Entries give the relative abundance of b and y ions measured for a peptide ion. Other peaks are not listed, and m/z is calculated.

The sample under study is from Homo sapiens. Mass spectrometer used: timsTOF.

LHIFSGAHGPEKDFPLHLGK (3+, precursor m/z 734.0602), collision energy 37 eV
251.150 87 b(2)
317.218 91 y(3)
364.234 82 b(3)
527.806 65 y(9)^2
640.854 50 y(11)^2
664.414 51 y(6)
726.393 7 b(7)
737.894 40 y(13)^2
811.482 22 y(7)
817.410 36 b(15)^2
845.439 43 y(16)^2
863.452 41 b(8)
873.952 45 b(16)^2
918.973 50 y(17)^2
920.474 70 b(9)
975.515 100 y(18)^2

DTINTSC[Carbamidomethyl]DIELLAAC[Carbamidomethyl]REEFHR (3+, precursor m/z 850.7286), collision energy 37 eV
312.178 47 y(2)
330.166 25 b(3)
444.209 23 b(4)
545.257 42 b(5)
552.754 28 y(8)^2
765.878 44 y(12)^2
822.420 43 y(13)^2
879.933 33 y(14)^2
959.949 4 y(15)^2
1003.465 26 y(16)^2
1053.988 100 y(17)^2
1104.500 24 y(8)
1111.010 31 y(18)^2
1175.537 36 y(9)

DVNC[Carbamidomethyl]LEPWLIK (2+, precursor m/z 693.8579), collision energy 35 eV
329.146 57 b(3)
373.281 100 y(3)
489.176 47 b(4)
656.413 9 y(5)
785.456 84 y(6)
898.540 36 y(7)
1172.613 52 y(9)

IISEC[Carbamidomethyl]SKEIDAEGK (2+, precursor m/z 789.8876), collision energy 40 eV
333.177 100 y(3)
443.250 55 b(4)
519.241 71 y(5)
603.281 76 b(5)
632.325 63 y(6)
761.368 52 y(7)
818.408 54 b(7)
889.463 64 y(8)
976.495 15 y(9)
1136.525 19 y(10)
1175.561 51 b(10)
1352.600 71 y(12)
1375.641 92 b(12)
1432.662 51 b(13)
1465.684 24 y(13)

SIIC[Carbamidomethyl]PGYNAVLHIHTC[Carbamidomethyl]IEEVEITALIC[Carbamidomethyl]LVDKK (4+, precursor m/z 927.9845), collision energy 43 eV
390.235 100 y(3)
474.238 46 b(4)
489.303 59 y(4)
762.418 26 y(6)
875.502 43 y(7)
1059.623 19 y(9)
1067.560 48 y(18)^2
1160.671 84 y(10)
1218.588 40 b(21)^2
1317.703 63 y(22)^2

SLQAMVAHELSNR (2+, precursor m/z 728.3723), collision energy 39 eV
400.219 69 b(4)
489.278 100 y(4)
618.321 33 y(5)
630.328 71 b(6)
755.379 37 y(6)
826.417 56 y(7)
925.485 43 y(8)
1056.526 21 y(9)
1127.563 41 y(10)

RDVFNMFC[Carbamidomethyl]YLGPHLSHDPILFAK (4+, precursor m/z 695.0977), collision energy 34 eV
365.218 74 y(3)
518.272 85 b(4)
535.731 100 b(8)^2
632.315 83 b(5)
688.439 64 y(6)
716.391 49 y(13)^2
763.356 98 b(6)
803.466 68 y(7)
854.464 59 y(15)^2
910.424 76 b(7)
934.480 95 y(16)^2
1008.014 24 y(17)^2
1027.557 64 y(9)

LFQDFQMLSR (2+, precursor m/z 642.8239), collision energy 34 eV
262.151 90 y(2)
375.235 63 y(3)
389.218 34 b(3)
504.245 82 b(4)
506.276 47 y(4)
634.334 100 y(5)
781.403 73 y(6)
896.429 35 y(7)
1024.488 34 y(8)
1171.556 28 y(9)

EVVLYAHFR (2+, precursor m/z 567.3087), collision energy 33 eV
229.118 26 b(2)
322.187 38 y(2)
328.187 30 b(3)
441.271 24 b(4)
459.246 95 y(3)
530.283 32 y(4)
693.347 77 y(5)
806.431 100 y(6)
905.499 46 y(7)
959.499 34 b(8)
1004.568 29 y(8)

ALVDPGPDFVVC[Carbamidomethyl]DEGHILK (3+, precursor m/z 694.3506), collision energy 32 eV
399.224 50 b(4)
486.234 87 y(8)^2
841.914 56 y(15)^2
899.427 87 y(16)^2
948.962 94 y(17)^2
971.461 100 y(8)
1011.515 29 b(10)
1070.530 63 y(9)
1169.598 51 y(10)